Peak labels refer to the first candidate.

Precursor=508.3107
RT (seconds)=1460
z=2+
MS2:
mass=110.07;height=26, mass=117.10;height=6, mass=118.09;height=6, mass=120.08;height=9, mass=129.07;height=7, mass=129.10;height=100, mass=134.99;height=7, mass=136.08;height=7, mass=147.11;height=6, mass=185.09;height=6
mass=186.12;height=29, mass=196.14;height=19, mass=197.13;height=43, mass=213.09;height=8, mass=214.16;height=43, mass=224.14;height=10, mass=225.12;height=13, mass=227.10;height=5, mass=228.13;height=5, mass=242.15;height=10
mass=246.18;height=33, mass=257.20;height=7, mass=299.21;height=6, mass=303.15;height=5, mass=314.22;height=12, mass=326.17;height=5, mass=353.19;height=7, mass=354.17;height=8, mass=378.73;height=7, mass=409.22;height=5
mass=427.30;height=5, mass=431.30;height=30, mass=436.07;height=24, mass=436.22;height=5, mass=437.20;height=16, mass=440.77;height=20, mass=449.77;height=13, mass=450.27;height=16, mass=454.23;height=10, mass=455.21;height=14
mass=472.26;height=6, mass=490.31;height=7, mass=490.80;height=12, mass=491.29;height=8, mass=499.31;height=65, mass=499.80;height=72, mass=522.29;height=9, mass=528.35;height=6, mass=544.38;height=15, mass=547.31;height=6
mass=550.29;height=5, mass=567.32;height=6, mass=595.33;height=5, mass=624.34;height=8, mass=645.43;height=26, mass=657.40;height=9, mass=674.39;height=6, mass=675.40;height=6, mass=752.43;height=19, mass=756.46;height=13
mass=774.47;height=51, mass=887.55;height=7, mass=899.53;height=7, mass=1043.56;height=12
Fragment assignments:
m/z 118.09: y1
m/z 246.18: y2
m/z 431.30: y4
m/z 544.38: y5
m/z 645.43: y6
m/z 774.47: y7
m/z 887.55: y8
m/z 242.15: b2
m/z 449.77: b8++
m/z 756.46: y7-H2O
m/z 378.73: y7-H2O++
m/z 224.14: b2-H2O
m/z 225.12: b2-NH3
m/z 353.19: b3-H2O
m/z 354.17: b3-NH3
m/z 454.23: b4-H2O
m/z 455.21: b4-NH3
m/z 567.32: b5-H2O
m/z 624.34: b6-H2O
m/z 752.43: b7-H2O
m/z 440.77: b8-H2O++
m/z 214.16: a2
m/z 499.31: p-H2O++
m/z 499.80: p-NH3++
m/z 186.12: GK internal
m/z 257.20: KK internal
m/z 299.21: IGK internal
m/z 314.22: GKK internal
m/z 427.30: IGKK internal
Peptide candidates:
#1 QIETIGKKV (99%)
Modified residues: none
Elemental formula: C45H82N12O14
Theoretical neutral mass: 1014.6073 Da
Mass error: -0.5 ppm
Intensity explained: 57%
Cleavages seen: 7 of 8
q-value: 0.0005
Source protein: UDP-glucose 6-dehydrogenase (UGDH, O60701)
Location: 458-466
Neutral mass: 1014.607 Da

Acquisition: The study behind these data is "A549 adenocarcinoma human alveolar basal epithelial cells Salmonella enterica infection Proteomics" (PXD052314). Organisms in this study: Escherichia coli and Homo sapiens. Recorded for this sample: strain: A549; material: cells. The experiment did not involve protease digestion of the sample. Fragment spectra were generated by HCD and measured on Orbitrap Exploris 480.